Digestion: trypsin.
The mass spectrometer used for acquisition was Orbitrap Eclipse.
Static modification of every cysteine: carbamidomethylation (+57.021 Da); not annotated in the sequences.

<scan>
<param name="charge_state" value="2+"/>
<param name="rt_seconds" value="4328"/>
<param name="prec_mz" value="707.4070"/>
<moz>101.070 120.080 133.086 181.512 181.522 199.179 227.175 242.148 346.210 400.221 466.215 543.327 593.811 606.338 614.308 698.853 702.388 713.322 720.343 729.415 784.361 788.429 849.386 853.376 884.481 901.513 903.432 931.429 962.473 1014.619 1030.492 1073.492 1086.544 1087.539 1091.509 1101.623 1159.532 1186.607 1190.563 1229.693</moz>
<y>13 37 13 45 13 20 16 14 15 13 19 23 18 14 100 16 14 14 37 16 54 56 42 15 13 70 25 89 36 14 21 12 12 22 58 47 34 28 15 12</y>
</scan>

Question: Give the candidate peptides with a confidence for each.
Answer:
1. ALQSLISNQIQAK, 0.99

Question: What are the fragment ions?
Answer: y8+ = 901.51; y7+ = 788.43; y10+ = 1101.62; y3+ = 346.21; y11-H2O++ = 606.34; immonium Q = 101.07; y8-NH3+ = 884.48; b4+ = 400.22; y11+ = 1229.69